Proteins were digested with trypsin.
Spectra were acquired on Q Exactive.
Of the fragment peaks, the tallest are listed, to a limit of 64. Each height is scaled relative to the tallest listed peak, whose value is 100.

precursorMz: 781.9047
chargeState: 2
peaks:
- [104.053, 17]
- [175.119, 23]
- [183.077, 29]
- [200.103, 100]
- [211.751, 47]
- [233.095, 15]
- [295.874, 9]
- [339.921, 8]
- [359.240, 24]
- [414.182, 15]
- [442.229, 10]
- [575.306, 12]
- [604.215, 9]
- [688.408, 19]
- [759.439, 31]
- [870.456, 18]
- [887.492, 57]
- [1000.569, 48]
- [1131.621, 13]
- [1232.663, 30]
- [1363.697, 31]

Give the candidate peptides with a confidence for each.
AQMTMIQAITDALR - 0.99

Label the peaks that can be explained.
175.119 = y1; 359.240 = y3; 575.306 = y5; 688.408 = y6; 759.439 = y7; 887.492 = y8; 1000.569 = y9; 1131.621 = y10; 1232.663 = y11; 1363.697 = y12; 200.103 = b2; 870.456 = y8-17; 183.077 = b2-17; 414.182 = b4-18; 233.095 = int(MT); 104.053 = imm. M

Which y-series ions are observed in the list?
y1, y3, y5, y6, y7, y8, y9, y10, y11 and y12.

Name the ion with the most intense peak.
The ion b2 accounts for m/z 200.103: the first 2 residues (AQ), charge 1+.